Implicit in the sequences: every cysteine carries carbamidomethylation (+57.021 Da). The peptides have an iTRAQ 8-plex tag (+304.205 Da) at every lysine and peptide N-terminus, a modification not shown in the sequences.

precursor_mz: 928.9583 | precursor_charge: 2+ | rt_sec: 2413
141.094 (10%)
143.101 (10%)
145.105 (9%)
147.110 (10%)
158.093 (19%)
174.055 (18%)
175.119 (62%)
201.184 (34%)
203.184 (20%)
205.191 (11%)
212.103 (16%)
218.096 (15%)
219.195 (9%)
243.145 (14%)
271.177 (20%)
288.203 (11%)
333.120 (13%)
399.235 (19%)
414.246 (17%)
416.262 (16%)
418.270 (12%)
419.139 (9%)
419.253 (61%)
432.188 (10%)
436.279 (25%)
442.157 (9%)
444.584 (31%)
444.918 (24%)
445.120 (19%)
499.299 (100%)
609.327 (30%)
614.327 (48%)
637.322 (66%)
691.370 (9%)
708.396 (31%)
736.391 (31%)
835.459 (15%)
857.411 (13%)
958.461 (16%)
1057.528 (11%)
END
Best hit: NW[+31.9898]VVTGADDM[+15.9949]QIR
Confidence in the match: 90%
Other contenders: n/a
PTMs: dioxidation on W2 and oxidation on M10; Formula: C71[13C]7H125N22[15N]O27S; Monoisotopic mass: 1855.9041 Da; Cleavages seen: 7 of 12; Stretches of unproven order: T5-M10
Fragment assignments: 158.093: y1-NH3, 175.119: y1, 271.177: y2-NH3, 288.203: y2, 399.235: y3-NH3, 416.262: y3, 419.253: b1, 499.299: y4-CH4SO, 609.327: a2, 614.327: y5-CH4SO, 637.322: b2, 708.396: a3, 736.391: b3, 835.459: b4, 857.411: y8-CH4SO, 958.461: y9-CH4SO, 1057.528: y10-CH4SO

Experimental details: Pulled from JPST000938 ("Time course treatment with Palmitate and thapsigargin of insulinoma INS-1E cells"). The sample was obtained from Rattus rattus. Sample conditions: material: INS-1E insulinoma cells; strain: INS-1E. Digestion of the proteins employed trypsin. Fragment spectra were generated by HCD and measured on LTQ Orbitrap Velos.